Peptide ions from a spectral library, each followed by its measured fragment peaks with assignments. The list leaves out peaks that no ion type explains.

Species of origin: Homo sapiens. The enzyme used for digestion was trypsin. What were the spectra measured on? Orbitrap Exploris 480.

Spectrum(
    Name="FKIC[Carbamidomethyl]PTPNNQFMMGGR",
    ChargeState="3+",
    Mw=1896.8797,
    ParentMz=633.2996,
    msms=[(120.081,49,"F immonium"),(175.119,20,"y1"),(212.101,17,"internal PN"),(243.109,13,"internal NQ"),(289.163,30,"y3"),(326.147,14,"internal PNN"),(420.203,65,"y4"),(549.288,28,"b4"),(551.243,81,"y5"),(698.312,100,"y6"),(747.390,16,"b6"),(958.480,13,"b8"),(1072.534,13,"b9"),(1134.498,14,"y10-NH3")]
)
Posterior probability: 0.98

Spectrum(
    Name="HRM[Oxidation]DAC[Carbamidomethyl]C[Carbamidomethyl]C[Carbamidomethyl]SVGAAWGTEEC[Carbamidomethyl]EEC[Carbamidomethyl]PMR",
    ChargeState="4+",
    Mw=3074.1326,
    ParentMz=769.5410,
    msms=[(133.043,34,"C(cam) immonium"),(159.077,17,"internal GT"),(159.091,84,"W immonium"),(175.119,45,"y1"),(202.111,11,"y3++"),(231.098,18,"internal TE"),(282.125,11,"y4++"),(386.186,15,"y3-NH3"),(403.213,82,"y3"),(419.124,11,"internal EEC[Carbamidomethyl]"),(491.184,13,"y7++"),(563.245,62,"y4"),(588.692,17,"b9-H2O++"),(597.706,15,"b9++"),(638.233,15,"b10-H2O++"),(647.235,14,"b10++"),(675.747,42,"b11++"),(692.288,65,"y5"),(711.259,69,"b12++"),(746.780,100,"b13++"),(821.328,47,"y6"),(839.833,25,"b14++"),(868.339,18,"b15++"),(910.355,20,"b16-NH3++"),(981.356,64,"y7"),(1092.394,23,"y8-H2O"),(1110.398,44,"y8"),(1239.440,16,"y9"),(1397.515,19,"y11")]
)
Posterior probability: 0.99

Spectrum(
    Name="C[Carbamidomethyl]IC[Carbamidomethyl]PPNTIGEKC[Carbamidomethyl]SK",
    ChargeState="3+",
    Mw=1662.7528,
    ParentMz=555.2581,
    msms=[(129.102,100,"y1-H2O"),(130.087,7,"y1-NH3"),(133.043,22,"a1"),(147.113,7,"y1"),(246.127,60,"a2"),(274.123,17,"b2"),(394.175,6,"y3"),(434.153,12,"b3"),(510.247,10,"y9-NH3++"),(567.287,12,"y10++"),(615.810,30,"y11++"),(708.333,25,"y6"),(821.408,10,"y7"),(1133.565,12,"y10")]
)
Posterior probability: 0.99

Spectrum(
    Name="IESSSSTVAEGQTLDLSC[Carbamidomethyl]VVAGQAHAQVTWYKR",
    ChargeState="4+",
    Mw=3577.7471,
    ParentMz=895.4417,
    msms=[(133.044,23,"C(cam) immonium"),(136.076,85,"Y immonium"),(175.120,38,"y1"),(215.140,47,"a2"),(243.133,50,"b2"),(330.167,22,"b3"),(674.304,18,"b7-H2O"),(722.873,50,"y12++"),(753.405,15,"y5"),(758.390,75,"y13++"),(773.369,18,"b8-H2O"),(791.380,21,"b8"),(807.929,90,"y14++"),(857.471,44,"y15++"),(862.415,18,"b9"),(937.476,62,"y16++"),(980.990,100,"y17++"),(991.446,17,"b10"),(1037.534,30,"y18++"),(1038.034,50,"y18++ iso1"),(1051.565,15,"y8"),(1095.062,95,"y19++"),(1151.584,48,"y20++"),(1188.620,21,"y9"),(1202.119,36,"y21++"),(1444.731,24,"y12"),(1614.844,15,"y14")]
)
Posterior probability: 0.99